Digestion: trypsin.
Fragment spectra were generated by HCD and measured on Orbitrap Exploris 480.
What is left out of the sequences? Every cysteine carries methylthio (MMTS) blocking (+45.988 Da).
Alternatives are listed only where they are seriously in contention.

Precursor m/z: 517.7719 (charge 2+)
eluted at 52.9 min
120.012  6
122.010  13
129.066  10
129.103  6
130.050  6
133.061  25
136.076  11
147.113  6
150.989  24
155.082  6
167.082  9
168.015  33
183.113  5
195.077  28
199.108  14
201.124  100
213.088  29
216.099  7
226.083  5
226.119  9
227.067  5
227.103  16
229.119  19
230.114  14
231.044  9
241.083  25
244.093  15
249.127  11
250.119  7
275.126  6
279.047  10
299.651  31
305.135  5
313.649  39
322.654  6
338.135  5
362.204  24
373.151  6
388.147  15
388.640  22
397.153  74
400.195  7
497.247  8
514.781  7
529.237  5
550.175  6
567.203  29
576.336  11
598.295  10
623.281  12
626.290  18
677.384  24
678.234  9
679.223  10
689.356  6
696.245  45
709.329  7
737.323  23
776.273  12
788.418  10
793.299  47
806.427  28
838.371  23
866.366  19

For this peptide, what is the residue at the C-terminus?
K (lysine).

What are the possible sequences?
DLETTISQK (high)

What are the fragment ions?
129.103 y_1-H2O
147.113 y_1
201.124 a_2
229.119 b_2
362.204 y_3
576.336 y_5
677.384 y_6
788.418 y_7-H2O
806.427 y_7

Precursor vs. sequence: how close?
Theory gives m/z 517.7719; the error is then +0.1 ppm.

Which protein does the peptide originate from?
non-specific serine/threonine protein kinase (C24_LOCUS9561, A0A5S9X3M0), residues 428 to 436; the same sequence is also encoded elsewhere (other genes: 2).

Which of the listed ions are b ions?
b2.